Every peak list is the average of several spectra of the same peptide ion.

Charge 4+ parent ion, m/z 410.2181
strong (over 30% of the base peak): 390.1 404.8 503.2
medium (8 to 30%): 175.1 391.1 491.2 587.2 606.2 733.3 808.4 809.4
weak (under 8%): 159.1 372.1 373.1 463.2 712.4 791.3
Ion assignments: y(4) 390.1; y(5) 503.2; y(8)^2 404.8; y(8) 808.4; y(4) 13C 391.1; y(1) 175.1; b(6) 733.3; y(8) 13C 809.4; b(9)-NH3^2 or b(9)-H2O^2 491.2; b(5)-H2O 587.2; y(4)-NH3 373.1; y(4)-H2O 372.1; y(8)-NH3 791.3
Shortlist: {"FRGEDKPPAHLGASR": "90%"}
PTMs: none; Calculated monoisotopic mass: 1636.8434 Da; Backbone bonds with an ion: 5 of 14

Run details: Derived from Zea mays. Spectra were acquired by HCD fragmentation. Fragment m/z values are accurate only to about 0.5.